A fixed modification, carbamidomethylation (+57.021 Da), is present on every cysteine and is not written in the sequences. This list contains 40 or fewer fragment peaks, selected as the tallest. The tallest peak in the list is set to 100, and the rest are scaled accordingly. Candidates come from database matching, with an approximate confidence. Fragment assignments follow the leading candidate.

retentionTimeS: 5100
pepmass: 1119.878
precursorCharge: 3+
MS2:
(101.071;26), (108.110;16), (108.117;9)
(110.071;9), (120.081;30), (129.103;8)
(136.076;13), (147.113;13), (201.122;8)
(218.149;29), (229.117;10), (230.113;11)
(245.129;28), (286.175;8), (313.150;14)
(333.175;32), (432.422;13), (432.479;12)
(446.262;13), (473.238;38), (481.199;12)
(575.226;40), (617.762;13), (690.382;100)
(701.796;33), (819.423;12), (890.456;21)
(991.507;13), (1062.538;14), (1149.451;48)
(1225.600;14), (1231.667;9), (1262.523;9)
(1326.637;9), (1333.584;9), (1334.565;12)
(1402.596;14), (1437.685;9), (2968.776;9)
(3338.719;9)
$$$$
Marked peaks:
y1 +K	147.113
y2 +A	218.149
y3 +D	333.175
y4 +I	446.262
y6 +PF	690.382
y7 +E	819.423
y8 +A	890.456
y9 +T	991.507
y10 +A	1062.538
y11 +Y	1225.600
y12 +T	1326.637
b2 +VE	229.117
b4 +N(deam)H	481.199
b9	1149.451
b9^2	575.226
b10 +I	1262.523
b11 +A	1333.584
y1-H2O	129.103
y13-NH3	1437.685
b12-H2O	1402.596
b12-H2O^2	701.796
a2	201.122
int(TQ)	230.113
int(PF)	245.129
int(SVV)	286.175
int(PFID)	473.238
imm. Q	101.071
imm. H	110.071
imm. F	120.081
imm. Y	136.076
Plausible peptides:
  VEN(deam)HYDFQDIASVVALTQTYATAEPFIDAK | 95%
Mods: deamidation on N3 | Chemical formula: C152H225N35O51 | Calculated monoisotopic mass: 3356.6089 Da | Share of listed intensity explained: 85% | Bond coverage: 16 of 29 | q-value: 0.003 | Protein: Synapsin-2 (Syn2, Q64332) | Organism: Mus musculus | Observed mass: 3356.612 Da | Order not shown by the fragments: V1-E2, N3-H4, Y5-D9, S12-Q18, P25-F26

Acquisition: The sample analysed here came from Mus musculus. Sample details: strain: C57BL/6J; material: hippocampus; time: 7 days after status epilepticus induction. Protease used: trypsin. Acquisition was done on Q Exactive.